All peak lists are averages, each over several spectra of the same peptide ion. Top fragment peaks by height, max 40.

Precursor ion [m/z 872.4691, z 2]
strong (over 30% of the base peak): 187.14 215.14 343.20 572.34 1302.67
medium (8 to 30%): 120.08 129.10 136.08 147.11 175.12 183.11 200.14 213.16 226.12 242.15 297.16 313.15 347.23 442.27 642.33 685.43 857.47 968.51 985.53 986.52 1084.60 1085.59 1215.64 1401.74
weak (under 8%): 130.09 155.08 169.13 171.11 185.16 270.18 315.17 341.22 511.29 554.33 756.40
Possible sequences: {"TIQVSMVQGDIPQSLK": "near certain"}
PTMs: none; Elemental formula: C75H130N20O25S; Calculated mass: 1742.9237 Da; From protein: Apolipoprotein N-acyltransferase (lnt, P23930); Species: Escherichia coli; Residues the ladder does not order: T1-I2, G9-D10, P12-Q13, S14-L15
Interpreted peaks:
m/z 572.34: y5
m/z 343.20: b3
m/z 187.14: a2
m/z 1302.67: y12
m/z 215.14: b2
m/z 857.47: y8
m/z 1085.59: y10 M+1
m/z 985.53: y9
m/z 1084.60: y10
m/z 685.43: y6
m/z 986.52: y9 M+1
m/z 968.51: y9-NH3
m/z 226.12: int(PQ)
m/z 129.10: y1-H2O
m/z 147.11: y1
m/z 347.23: y3
m/z 1401.74: y13
m/z 1215.64: y11
m/z 442.27: b4
m/z 242.15: int(IQ)
m/z 297.16: int(QVS-H2O)
m/z 642.33: b6-H2O
m/z 313.15: int(PQS)
m/z 315.17: int(QVS)
m/z 511.29: b5-H2O
m/z 130.09: y1-NH3
m/z 554.33: y5-H2O
m/z 756.40: y14-H2O++
m/z 341.22: int(IQV)

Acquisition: Source species: Escherichia coli. Note that fragmentation was by HCD.